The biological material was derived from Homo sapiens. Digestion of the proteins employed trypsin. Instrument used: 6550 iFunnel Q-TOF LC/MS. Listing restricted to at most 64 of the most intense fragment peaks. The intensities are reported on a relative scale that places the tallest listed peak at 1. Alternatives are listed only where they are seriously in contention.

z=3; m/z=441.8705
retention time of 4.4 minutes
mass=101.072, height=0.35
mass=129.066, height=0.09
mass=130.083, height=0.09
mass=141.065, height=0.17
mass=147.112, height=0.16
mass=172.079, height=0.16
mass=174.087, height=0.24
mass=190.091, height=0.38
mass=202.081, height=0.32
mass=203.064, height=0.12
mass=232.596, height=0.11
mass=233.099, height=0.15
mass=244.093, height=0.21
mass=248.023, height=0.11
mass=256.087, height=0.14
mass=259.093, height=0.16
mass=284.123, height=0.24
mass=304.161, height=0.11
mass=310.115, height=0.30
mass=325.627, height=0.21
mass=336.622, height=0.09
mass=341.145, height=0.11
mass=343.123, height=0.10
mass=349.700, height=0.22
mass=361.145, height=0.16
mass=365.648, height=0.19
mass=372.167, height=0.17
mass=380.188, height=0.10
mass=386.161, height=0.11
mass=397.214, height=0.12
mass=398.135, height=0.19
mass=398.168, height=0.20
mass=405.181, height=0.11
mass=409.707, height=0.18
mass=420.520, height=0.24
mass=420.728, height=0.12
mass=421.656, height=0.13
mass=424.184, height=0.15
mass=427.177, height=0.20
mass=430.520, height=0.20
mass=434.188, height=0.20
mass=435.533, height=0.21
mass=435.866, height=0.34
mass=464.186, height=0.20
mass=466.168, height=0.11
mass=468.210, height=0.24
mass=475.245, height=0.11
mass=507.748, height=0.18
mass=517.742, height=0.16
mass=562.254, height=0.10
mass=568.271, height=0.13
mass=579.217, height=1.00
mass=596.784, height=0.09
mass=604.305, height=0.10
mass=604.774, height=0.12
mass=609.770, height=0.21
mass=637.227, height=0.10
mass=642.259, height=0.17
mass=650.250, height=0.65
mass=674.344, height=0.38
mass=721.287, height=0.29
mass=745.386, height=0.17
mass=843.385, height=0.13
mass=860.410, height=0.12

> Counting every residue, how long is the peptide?
The peptide is 13 residues long.

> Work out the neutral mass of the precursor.
First m/z − 1.00728, then × 3: 1322.590 Da.

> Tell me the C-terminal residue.
The residue is lysine (K).

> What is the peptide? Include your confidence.
HGDPGDAAQQEAK
Assignment confidence: 99%
Other candidates: none in contention

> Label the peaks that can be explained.
  147.112 y1 +K
  475.245 y4 +QEA
  674.344 y6 +AQ
  745.386 y7 +A
  860.410 y8 +D
  507.748 y10++ +PG
  310.115 b3 +HGD
  464.186 b5 +PG
  232.596 b5++
  579.217 b6 +D
  650.250 b7 +A
  325.627 b7++
  721.287 b8 +A
  361.145 b8++
  843.385 y8-NH3
  435.866 parent-H2O+++
  244.093 int. GDA
  341.145 int. PGDA
  101.072 Q immonium

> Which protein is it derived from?
Programmed cell death protein 5 (PDCD5, O14737), residues 21 to 33.